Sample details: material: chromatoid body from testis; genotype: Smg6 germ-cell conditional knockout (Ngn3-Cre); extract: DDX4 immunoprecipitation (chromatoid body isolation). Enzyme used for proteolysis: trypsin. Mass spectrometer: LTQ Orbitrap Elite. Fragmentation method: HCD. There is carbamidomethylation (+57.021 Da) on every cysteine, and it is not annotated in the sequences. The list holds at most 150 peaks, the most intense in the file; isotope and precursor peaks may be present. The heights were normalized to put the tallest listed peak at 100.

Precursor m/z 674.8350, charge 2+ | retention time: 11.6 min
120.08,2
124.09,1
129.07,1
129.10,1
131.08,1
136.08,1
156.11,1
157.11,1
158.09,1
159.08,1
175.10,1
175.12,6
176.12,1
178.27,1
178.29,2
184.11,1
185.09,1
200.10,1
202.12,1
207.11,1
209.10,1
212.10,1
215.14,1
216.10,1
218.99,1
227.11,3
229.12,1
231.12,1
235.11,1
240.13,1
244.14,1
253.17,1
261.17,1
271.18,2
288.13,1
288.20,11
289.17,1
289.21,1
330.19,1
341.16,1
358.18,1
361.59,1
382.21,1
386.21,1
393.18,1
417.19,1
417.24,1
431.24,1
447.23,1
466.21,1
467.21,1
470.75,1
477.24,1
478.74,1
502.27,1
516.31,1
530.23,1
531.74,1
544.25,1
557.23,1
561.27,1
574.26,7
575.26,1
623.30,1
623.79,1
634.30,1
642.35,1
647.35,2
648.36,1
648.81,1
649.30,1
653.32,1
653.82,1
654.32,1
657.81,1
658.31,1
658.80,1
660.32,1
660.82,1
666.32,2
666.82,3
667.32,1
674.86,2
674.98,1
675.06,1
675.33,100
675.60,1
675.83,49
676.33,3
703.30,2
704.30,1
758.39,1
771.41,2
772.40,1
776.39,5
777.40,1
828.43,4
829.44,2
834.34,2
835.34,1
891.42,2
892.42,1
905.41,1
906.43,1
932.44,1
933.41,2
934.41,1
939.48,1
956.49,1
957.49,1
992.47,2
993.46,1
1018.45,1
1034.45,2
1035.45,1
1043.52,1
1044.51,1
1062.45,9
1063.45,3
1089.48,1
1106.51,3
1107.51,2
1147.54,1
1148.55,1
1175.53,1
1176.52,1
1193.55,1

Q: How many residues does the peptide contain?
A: It has 13 residues.

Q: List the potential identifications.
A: ASFSQGPINSANR
Est. probability: 99%

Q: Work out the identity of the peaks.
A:
y1: 175.12
y4: 447.23
y5: 561.27
y7: 771.41
y7^2: 386.21
y8: 828.43
y9: 956.49
y9^2: 478.74
y10: 1043.52
b2: 159.08
b4: 393.18
y1-H2O: 157.11
y1-NH3: 158.09
y5-NH3: 544.25
b3-H2O: 288.13
a2: 131.08
parent-NH3^2: 666.32
internal GPIN: 382.21
immonium F: 120.08
y1 iso1: 176.12
y8 iso1: 829.44
y9 iso1: 957.49

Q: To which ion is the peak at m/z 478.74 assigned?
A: The m/z 478.74 peak is y9^2, meaning the last 9 residues (QGPINSANR), charge 2+.

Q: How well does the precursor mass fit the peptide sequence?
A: Calculated m/z: 674.8338; error: +1.7 ppm.

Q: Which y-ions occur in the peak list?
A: y1, y4, y5, y7, y8, y9 and y10.

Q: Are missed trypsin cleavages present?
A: None.